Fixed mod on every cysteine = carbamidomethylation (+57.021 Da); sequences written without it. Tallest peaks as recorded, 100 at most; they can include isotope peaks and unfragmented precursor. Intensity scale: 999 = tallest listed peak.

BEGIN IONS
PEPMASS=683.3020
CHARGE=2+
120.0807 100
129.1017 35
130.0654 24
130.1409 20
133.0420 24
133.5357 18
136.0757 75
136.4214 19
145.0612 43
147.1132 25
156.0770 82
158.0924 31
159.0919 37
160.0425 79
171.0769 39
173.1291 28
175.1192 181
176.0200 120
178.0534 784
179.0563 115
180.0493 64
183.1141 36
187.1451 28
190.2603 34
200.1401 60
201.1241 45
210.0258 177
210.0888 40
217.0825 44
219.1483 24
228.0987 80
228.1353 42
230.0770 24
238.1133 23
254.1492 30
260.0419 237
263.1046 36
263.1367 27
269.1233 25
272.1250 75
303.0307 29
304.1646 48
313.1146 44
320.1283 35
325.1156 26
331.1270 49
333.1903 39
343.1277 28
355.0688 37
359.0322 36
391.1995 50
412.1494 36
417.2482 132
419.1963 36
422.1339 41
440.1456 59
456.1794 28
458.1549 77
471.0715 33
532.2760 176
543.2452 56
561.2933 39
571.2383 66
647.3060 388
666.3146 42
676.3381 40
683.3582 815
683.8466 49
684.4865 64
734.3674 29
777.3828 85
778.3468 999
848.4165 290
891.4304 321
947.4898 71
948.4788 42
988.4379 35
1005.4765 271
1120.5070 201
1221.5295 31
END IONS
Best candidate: GSTDNLMDDIER
Posterior probability: 0.99
Other contenders: none found
PTMs: none
Molecular formula: C53H88N16O24S
Theoretical neutral mass: 1364.5878 Da
Precursor error: +1.2 ppm
Bond coverage: 10 of 11
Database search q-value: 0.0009
Identified fragments: 175.1192 y1 +R, 304.1646 y2 +E, 417.2482 y3 +I, 532.2760 y4 +D, 647.3060 y5 +D, 778.3468 y6 +M, 891.4304 y7 +L, 1005.4765 y8 +N, 1120.5070 y9 +D, 1221.5295 y10 +T, 145.0612 b2 +GS, 158.0924 y1-NH3, 988.4379 y8-NH3, 228.0987 b3-H2O, 343.1277 b4-H2O, 458.1549 b5-NH3, 571.2383 b6-NH3, 200.1401 int(NL-CO), 217.0825 int(TD), 228.1353 int(NL), 230.0770 int(DN), 313.1146 int(TDN-H2O), 331.1270 int(TDN)

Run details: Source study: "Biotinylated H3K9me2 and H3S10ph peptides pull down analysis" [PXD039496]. The sample comes from Mus musculus. Experimental condition: strain: EGFP-SSC cell line; material: spermatogonial stem cell lysate; treatment: H3S10ph peptide bait; time: 48 h differentiation co-culture; extract: biotin-streptavidin peptide pull-down, on-bead digest. Digestion of the proteins employed trypsin. What were the spectra measured on? Orbitrap Fusion Lumos. Where isotope peaks gave a fragment's charge, it was converted to its singly charged m/z.